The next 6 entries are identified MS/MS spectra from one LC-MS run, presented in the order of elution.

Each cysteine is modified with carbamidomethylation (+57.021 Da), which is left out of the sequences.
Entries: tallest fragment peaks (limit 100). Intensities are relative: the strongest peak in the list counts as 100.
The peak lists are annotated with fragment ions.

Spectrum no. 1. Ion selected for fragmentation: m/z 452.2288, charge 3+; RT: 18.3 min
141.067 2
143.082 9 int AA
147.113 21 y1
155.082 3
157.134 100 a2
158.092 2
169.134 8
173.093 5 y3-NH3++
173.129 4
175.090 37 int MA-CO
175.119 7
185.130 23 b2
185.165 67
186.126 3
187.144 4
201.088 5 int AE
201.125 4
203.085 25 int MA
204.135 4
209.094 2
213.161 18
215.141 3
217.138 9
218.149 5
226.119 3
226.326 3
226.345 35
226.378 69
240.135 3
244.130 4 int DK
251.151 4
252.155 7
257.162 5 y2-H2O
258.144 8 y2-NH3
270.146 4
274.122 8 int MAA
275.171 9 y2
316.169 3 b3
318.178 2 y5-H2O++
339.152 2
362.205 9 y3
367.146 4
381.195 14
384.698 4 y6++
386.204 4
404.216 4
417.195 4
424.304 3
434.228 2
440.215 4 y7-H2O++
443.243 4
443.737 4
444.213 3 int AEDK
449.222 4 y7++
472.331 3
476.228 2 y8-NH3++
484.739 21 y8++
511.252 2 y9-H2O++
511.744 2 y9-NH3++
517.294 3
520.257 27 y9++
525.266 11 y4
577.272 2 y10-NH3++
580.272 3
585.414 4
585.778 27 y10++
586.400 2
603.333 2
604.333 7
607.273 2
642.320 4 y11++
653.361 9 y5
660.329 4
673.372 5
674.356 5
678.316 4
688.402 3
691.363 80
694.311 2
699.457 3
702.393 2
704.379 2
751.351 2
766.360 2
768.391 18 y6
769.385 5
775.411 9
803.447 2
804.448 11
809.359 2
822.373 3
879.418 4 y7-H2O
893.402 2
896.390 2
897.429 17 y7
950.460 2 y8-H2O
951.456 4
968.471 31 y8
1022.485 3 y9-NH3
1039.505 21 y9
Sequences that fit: {"ALMAAEDKYSQK": "confident"}
Calculated mass: 1353.6599 Da
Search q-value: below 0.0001

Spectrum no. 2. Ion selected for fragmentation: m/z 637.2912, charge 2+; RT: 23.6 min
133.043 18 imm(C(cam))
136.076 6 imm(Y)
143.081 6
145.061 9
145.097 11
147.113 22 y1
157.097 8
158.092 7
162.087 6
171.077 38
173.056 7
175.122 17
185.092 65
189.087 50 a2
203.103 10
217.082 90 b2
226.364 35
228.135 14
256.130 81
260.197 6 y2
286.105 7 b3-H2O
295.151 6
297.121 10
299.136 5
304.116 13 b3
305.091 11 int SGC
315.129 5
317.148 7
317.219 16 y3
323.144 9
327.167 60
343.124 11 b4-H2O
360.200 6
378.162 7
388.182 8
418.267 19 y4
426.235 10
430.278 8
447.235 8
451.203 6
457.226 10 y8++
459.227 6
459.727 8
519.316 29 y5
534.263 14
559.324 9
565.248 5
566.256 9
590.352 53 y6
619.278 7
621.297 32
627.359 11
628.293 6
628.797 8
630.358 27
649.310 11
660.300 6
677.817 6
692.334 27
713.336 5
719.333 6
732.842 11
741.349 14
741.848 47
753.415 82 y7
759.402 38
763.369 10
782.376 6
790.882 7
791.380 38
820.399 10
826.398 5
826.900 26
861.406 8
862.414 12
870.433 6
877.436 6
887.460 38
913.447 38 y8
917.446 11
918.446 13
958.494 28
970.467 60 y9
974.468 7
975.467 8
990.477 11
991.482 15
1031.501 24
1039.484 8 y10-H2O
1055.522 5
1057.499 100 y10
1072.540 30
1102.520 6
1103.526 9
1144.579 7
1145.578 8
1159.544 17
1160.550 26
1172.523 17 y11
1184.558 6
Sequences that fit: {"TDSGCYATTGLK": "confident"}
Calculated mass: 1272.5656 Da
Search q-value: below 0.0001
Further peaks fit a co-eluting peptide: TTNAQEAEAAIR, 2+, precursor 637.82. Ions: b2 203.103, b3 317.148, b4 388.182, y4 430.278, y5 559.324, y6 630.358, y7 759.402, y8 887.460, y9 958.494, y10 1072.540

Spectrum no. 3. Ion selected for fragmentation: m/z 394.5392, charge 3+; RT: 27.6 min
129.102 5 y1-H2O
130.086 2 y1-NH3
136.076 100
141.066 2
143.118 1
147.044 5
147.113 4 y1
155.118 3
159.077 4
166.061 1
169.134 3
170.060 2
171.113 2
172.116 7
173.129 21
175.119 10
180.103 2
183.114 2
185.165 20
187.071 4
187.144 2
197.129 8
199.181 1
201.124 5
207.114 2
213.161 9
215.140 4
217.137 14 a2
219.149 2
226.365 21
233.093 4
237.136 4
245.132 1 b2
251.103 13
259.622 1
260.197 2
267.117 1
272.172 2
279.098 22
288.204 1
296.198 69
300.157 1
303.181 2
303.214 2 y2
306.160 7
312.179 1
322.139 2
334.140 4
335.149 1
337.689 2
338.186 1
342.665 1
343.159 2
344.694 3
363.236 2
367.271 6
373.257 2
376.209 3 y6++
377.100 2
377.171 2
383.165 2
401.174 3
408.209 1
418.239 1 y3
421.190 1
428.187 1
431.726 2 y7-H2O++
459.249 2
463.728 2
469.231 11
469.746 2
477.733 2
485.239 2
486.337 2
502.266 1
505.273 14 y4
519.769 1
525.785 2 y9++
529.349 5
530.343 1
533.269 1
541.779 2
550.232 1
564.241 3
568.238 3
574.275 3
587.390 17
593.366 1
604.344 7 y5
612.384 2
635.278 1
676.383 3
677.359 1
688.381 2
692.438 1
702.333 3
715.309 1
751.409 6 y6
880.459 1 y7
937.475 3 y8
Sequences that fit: {"MIGEFVSDRK": "fairly confident"}
Calculated mass: 1180.5910 Da
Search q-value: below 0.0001

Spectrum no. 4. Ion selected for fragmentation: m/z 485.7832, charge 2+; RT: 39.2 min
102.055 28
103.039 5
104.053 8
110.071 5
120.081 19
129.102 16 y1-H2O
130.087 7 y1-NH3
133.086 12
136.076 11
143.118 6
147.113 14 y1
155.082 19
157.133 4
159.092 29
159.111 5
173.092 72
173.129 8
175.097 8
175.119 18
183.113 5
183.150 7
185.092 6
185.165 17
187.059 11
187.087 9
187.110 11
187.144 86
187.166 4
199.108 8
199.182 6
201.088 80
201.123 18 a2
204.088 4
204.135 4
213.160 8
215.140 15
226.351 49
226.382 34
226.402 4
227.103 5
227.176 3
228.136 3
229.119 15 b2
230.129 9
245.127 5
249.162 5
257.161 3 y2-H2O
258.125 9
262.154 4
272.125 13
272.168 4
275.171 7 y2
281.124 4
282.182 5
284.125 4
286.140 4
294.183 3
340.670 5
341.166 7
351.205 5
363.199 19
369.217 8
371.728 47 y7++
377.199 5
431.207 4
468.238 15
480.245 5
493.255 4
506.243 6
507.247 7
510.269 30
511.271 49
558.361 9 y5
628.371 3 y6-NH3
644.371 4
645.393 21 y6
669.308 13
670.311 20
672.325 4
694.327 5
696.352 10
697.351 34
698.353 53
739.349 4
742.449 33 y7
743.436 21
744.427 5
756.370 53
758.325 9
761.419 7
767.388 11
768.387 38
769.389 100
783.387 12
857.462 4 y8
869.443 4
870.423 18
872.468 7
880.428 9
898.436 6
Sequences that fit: {"IDPSALVQK": "fairly confident"}
Calculated mass: 969.5495 Da
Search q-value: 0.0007

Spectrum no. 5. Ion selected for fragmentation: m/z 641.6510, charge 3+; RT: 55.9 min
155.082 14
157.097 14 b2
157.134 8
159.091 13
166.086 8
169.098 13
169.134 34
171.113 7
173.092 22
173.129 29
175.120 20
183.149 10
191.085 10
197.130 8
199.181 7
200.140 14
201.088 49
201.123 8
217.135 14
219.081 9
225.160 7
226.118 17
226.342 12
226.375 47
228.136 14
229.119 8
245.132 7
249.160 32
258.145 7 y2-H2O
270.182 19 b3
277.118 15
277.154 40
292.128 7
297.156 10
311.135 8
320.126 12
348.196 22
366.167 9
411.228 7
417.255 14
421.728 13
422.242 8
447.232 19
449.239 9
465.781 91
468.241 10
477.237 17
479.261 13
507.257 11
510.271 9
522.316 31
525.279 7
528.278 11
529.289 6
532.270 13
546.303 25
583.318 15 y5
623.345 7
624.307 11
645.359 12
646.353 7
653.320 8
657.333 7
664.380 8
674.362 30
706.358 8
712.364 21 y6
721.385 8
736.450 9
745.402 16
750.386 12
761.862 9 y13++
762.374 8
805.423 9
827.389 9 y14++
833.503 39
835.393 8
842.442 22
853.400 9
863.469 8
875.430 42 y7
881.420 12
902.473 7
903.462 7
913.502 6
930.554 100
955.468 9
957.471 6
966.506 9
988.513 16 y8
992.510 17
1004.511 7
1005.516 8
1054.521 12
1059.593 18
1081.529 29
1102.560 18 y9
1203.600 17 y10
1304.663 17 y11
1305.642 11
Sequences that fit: {"VGLMSMTTNLYEGHIEK": "fairly confident"}
Calculated mass: 1921.9278 Da
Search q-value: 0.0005
Further peaks fit a co-eluting peptide: EAAGPVGPALEPPTLPLHR, 3+, precursor 641.36. Ions: y1 175.120, b2 201.088, y4 522.316, y6 736.450, b9 750.386, y7 833.503, b10 863.469, y8 930.554, b11 992.510, y9 1059.593

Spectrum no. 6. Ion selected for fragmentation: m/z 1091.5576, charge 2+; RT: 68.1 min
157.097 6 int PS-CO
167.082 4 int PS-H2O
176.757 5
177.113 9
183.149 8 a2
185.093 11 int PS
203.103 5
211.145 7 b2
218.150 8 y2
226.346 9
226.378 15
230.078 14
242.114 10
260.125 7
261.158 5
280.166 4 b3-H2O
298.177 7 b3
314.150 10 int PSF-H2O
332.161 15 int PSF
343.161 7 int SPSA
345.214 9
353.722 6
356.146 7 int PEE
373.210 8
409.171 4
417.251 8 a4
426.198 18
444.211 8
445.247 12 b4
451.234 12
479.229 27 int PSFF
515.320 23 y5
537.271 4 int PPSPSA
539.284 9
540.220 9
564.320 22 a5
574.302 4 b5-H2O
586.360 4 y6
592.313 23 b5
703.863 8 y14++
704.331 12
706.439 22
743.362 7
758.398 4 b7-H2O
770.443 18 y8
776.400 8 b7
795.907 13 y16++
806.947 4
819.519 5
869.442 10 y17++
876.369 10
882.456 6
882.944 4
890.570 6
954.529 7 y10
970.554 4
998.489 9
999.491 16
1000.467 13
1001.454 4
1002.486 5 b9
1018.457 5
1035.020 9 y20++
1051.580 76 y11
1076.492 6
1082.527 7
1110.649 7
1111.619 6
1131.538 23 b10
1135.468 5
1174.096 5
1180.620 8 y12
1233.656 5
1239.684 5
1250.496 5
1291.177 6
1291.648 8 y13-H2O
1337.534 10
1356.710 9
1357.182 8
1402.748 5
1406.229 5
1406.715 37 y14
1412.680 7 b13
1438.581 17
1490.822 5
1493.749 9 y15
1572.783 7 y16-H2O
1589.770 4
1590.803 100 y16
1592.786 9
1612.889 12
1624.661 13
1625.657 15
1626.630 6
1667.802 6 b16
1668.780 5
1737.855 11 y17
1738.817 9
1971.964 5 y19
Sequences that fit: {"IPSFFPSPEEPPSPSAPSIAK": "confident"}
Calculated mass: 2181.0994 Da
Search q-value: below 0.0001

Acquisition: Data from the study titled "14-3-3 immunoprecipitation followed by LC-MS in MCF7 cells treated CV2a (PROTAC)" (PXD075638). Source species: Homo sapiens. The study tests whether a molecular glue-based PROTAC (CV2a), linking a 14-3-3/ERα stabilizer to a VHL ligand, stabilizes the 14-3-3/ERα complex in cells. MCF7 cells were treated with vehicle (DMSO) or 10 µM CV2a for 6 or 24 h, and endogenous 14-3-3 was immunoprecipitated and its interactors were profiled by label-free LC-MS/MS. The sample: strain: MCF7; material: cells; extract: pan-14-3-3 immunoprecipitation. Protease for the digest: trypsin. Spectra were acquired by HCD fragmentation; the instrument was Orbitrap Exploris 480.